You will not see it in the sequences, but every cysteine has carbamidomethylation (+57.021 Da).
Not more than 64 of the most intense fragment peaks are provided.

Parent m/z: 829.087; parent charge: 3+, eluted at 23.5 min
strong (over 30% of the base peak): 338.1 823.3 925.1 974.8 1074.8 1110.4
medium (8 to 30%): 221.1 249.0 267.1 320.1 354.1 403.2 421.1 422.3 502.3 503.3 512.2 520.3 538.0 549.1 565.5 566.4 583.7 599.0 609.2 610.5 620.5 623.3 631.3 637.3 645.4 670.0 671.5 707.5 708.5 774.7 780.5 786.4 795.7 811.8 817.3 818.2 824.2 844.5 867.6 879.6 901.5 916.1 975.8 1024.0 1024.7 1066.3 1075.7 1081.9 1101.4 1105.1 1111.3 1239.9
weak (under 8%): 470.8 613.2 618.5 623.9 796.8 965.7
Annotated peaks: y6 at 631.3, y8 at 867.6, y12 2+ at 620.5, y13 2+ at 670.0, y16 2+ at 795.7, y19 2+ at 925.1, y20 2+ at 974.8, y21 2+ at 1024.0, y22 2+ at 1074.8, y23 2+ at 1110.4, b2 at 267.1, b3 at 338.1, b6 at 637.3, b13 2+ at 623.9, b2-H2O at 249.0, b3-H2O at 320.1, b4-H2O at 421.1, y24 3+ or y16-H2O 2+ at 786.4, p-H2O 3+ at 823.3
Call: EHATVVGSDGGHVGTVDHVGKGEIK
Posterior probability: 0.90
Mods: none
Calculated monoisotopic mass: 2484.2357 Da
Explained intensity: 54%
Neutral mass: 2484.239 Da

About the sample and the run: Sampled organism(s): Methylorubrum extorquens PA1. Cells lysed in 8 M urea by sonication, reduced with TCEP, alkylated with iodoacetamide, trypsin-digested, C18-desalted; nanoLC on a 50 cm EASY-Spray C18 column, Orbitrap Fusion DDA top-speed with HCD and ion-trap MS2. Proteins were cut into peptides with trypsin. Mass spectrometer: Orbitrap Fusion. Fragmentation method: HCD. Fragments were measured at unit resolution, so match them within 0.5 m/z.